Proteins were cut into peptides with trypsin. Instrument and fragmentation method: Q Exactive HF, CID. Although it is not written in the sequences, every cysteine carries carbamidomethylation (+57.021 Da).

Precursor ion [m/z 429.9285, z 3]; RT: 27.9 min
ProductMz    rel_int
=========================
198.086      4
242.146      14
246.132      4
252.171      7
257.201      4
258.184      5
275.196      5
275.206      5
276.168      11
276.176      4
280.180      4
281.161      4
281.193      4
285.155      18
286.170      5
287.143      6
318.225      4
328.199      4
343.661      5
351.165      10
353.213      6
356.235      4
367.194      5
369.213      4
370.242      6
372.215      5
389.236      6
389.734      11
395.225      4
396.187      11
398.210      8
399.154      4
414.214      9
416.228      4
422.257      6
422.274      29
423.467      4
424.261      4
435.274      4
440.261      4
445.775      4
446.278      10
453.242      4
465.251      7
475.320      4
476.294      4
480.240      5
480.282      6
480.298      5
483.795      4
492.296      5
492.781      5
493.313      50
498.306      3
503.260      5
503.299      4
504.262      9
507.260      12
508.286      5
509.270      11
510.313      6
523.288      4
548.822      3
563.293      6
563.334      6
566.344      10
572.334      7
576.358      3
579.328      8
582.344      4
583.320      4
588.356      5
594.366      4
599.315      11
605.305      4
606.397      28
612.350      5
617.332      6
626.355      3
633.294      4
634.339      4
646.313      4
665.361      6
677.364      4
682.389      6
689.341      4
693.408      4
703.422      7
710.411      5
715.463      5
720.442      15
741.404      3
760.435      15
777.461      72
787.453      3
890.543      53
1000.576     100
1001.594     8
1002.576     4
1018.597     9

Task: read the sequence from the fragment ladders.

Precursor neutral mass is 1286.764 Da (m/z 429.9285, charge state 3+).

The y series is read from the C-terminus and starts from water plus a proton (19.018):
y2 275.206: +256.188 = possibly K + K
y3 422.274: +147.068 = F
y4 493.313: +71.039 = A
y5 606.397: +113.084 = L/I
y6 720.442: +114.045 = N
y7 777.461: +57.019 = G
y8 890.543: +113.082 = L/I
y9 1018.597: +128.054 = Q
Between the last y ion and the whole peptide (MH+): 269.17 = a gap, perhaps L/I + R

From these steps alone: (269.17 Da)QLGNLAF(256.188 Da). L = Leu or Ile.

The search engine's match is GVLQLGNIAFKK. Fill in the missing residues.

269.17 Da is GVL, whose residues add up to 269.174.
256.188 Da is KK, whose residues add up to 256.190.
Total: 1286.771 Da calculated, 1286.764 Da from the precursor.

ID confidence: 99%
Fragment assignments: b3-H2O+ (252.171), y2-NH3+ (258.184), y2+ (275.206), internal-LGN (285.155), y7++ (389.236), y3+ (422.274), precursor-NH3+++ (424.261), y8++ (445.775), y4-NH3+ (476.294), y4+ (493.313), y10++ (566.344), y5+ (606.397), b7-NH3+ (665.361), b7+ (682.389), y6-NH3+ (703.422), y6+ (720.442), y7-NH3+ (760.435), y7+ (777.461), y8+ (890.543), y9+ (1018.597)